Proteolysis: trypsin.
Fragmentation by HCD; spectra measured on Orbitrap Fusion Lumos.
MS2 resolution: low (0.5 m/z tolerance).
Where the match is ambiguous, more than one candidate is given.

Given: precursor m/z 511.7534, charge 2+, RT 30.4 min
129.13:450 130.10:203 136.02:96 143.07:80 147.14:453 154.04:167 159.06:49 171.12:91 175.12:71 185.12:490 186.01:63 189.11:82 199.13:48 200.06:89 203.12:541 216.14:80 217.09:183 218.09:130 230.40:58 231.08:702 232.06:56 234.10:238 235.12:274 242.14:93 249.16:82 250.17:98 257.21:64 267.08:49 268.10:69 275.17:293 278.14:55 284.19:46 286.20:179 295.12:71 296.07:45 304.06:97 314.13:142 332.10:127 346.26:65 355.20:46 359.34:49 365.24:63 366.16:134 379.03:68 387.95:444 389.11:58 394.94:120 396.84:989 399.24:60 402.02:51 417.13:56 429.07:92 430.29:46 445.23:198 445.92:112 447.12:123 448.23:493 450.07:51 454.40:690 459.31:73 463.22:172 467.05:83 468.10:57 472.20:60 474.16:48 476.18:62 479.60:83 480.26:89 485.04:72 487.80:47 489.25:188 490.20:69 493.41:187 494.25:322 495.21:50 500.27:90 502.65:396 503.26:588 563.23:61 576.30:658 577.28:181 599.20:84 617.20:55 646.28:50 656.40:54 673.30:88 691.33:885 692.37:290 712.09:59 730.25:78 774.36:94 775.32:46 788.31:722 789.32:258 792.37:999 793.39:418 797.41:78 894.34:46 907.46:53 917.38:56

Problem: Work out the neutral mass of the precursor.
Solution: Using (m/z − 1.00728) × 2, the mass is 1021.492 Da.

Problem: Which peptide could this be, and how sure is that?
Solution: DDTDSTLKK
Probability: 99%
Not ruled out: none

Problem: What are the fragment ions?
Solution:
- 792.37: y7+
- 396.84: y7++
- 691.33: y6+
- 231.08: b2+
- 454.40: y8++
- 576.30: y5+
- 203.12: a2+
- 147.14: y1+
- 129.13: y1-H2O+
- 793.39: y7+ isotope
- 502.65: parent-H2O++
- 275.17: y2+
- 692.37: y6+ isotope
- 489.25: y4+
- 577.28: y5+ isotope
- 314.13: b3-H2O+
- 332.10: b3+
- 447.12: b4+
- 304.06: a3+
- 774.36: y7-H2O+
- 429.07: b4-H2O+
- 673.30: y6-H2O+
- 730.25: b7-H2O+
- 490.20: y4+ isotope
- 257.21: y2-H2O+
- 617.20: b6-H2O+
- 907.46: y8+